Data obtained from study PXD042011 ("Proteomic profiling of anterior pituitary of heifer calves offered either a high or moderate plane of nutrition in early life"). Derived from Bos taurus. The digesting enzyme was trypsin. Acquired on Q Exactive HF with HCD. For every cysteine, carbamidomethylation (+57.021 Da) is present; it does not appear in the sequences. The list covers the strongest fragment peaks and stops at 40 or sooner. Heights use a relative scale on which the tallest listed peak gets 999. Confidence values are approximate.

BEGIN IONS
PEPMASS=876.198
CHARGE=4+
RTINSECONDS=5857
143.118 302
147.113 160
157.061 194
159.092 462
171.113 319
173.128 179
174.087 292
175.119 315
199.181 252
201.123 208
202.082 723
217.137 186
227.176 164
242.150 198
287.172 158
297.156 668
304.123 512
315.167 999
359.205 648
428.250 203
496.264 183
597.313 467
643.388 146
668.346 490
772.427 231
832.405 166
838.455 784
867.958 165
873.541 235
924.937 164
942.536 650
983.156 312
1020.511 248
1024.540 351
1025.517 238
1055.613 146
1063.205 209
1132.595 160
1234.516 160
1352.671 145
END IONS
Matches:
1) NSILQGSVHTGFSLLVQGHMEELWGLATHPSR (prob. 90%)
Mods: none
Monoisotopic mass: 3500.7623 Da
Backbone bonds with an ion: 12 of 31
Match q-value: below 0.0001
Species: Bos taurus
Precursor neutral mass: 3500.763 Da
Residues whose order the peaks leave open: N1-S2, Q5-V16, Q17-G18, H19-L23, G25-L26, P30-S31
Labelled peaks: GL-CO internal at 143.118 | imm W at 159.092 | GL internal at 171.113 | SI-CO internal at 173.128 | a2 at 174.087 | y1 at 175.119 | IL-CO internal at 199.181 | SI internal at 201.123 | b2 at 202.082 | IL internal at 227.176 | LQ internal at 242.150 | a3 at 287.172 | b3-H2O at 297.156 | b3 at 315.167 | y3 at 359.205 | b4 at 428.250 | y4 at 496.264 | y5 at 597.313 | y6 at 668.346 | y14 2+ at 832.405 | y8 at 838.455 | y16 2+ at 924.937 | b10-NH3 at 1020.511 | y9 at 1024.540 | y28 3+ at 1025.517 | y29 3+ at 1063.205 | b25-NH3 2+ at 1352.671